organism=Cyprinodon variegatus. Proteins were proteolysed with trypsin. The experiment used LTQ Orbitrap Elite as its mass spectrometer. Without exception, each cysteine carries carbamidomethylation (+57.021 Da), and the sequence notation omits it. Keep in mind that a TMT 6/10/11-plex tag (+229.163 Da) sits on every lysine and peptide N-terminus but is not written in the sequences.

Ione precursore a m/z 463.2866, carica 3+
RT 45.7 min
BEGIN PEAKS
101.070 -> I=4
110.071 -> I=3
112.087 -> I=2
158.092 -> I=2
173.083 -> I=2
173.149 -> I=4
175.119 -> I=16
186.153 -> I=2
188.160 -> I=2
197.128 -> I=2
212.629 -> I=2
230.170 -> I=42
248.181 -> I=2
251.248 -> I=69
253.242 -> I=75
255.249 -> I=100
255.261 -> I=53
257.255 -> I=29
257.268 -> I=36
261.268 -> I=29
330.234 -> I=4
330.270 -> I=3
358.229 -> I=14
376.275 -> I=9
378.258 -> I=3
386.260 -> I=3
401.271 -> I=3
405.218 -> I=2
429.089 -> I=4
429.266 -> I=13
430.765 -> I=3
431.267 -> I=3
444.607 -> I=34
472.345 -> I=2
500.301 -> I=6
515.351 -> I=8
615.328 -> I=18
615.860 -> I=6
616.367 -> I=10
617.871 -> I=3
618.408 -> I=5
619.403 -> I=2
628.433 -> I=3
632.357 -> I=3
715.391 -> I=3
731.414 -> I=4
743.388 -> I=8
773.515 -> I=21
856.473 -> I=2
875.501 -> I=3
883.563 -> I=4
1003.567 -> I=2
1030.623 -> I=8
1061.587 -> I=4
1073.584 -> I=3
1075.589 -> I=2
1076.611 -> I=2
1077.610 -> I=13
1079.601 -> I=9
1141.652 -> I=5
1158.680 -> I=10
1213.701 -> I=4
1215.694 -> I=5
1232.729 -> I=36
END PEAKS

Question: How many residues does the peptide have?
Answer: It has 8 residues.

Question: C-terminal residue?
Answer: Residue: arginine (R).

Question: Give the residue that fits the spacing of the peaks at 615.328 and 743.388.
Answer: Subtraction gives 128.060, which matches the residue mass of glutamine (Q) (128.059).

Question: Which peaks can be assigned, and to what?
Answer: 175.119 [y1], 773.515 [y4], 1030.623 [y7], 358.229 [b1], 429.266 [b2], 500.301 [b3], 615.328 [b4], 743.388 [b5], 856.473 [b6], 158.092 [y1-NH3], 515.351 [y2-NH3], 628.433 [y3-NH3], 330.234 [a1], 401.271 [a2], 715.391 [a5], 101.070 [imm. Q], 112.087 [imm. R-NH3], 230.170 [whole tag]

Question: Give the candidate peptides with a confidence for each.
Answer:
* QAADQIKR | 99%

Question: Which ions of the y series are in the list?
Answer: y1, y4 and y7.

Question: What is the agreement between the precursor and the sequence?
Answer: Expected m/z 463.2856; deviation +2.2 ppm.

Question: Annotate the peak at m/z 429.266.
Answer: The m/z 429.266 peak is b2, meaning the first 2 residues (QA), charge 1+.

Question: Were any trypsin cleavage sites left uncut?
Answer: Yes: after K7 (1 in all).